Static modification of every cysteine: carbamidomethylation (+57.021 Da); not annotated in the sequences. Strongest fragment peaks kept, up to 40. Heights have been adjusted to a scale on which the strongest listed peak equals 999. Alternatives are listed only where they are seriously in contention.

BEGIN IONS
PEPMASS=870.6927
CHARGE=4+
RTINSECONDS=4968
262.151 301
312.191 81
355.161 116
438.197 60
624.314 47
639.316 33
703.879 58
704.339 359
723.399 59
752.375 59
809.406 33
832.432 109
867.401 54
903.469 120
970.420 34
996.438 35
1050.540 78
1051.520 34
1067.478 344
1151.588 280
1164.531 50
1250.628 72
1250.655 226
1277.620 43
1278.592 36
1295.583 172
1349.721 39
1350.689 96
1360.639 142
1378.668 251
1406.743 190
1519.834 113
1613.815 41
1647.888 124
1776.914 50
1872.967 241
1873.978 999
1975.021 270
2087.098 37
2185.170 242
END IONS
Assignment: DLPPNEWKDEAPLTPEQLGVVTFAKPVMDSR (very high)
Mods: none
Calculated mass: 3478.7443 Da
Matched intensity: 71%
Backbone bonds with an ion: 15 of 30
Source protein: Uncharacterized protein (SMACR_12071, A0A8S8ZY69)
Measured neutral mass: 3478.742 Da
Interpreted peaks:
m/z 262.151: y2 +SR
m/z 704.339: y6
m/z 832.432: y7 +K
m/z 903.469: y8 +A
m/z 1050.540: y9 +F
m/z 1151.588: y10 +T
m/z 1250.655: y11 +V
m/z 1349.721: y12 +V
m/z 1406.743: y13 +G
m/z 703.879: y13 2+
m/z 1519.834: y14 +L
m/z 1647.888: y15 +Q
m/z 1776.914: y16 +E
m/z 1873.978: y17 +P
m/z 1975.021: y18 +T
m/z 2185.170: y20 +PL
m/z 1295.583: b11
m/z 312.191: PLT internal
m/z 355.161: PEQ internal
m/z 438.197: PPNE internal
m/z 752.375: PPNEWK internal

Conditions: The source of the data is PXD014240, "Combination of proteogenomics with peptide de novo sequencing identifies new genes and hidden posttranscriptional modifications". Sample source (organism): Sordaria macrospora. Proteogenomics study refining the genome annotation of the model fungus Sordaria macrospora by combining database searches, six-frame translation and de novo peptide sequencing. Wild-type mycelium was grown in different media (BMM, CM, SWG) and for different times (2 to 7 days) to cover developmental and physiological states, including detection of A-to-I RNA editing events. Proteolysis was carried out with trypsin.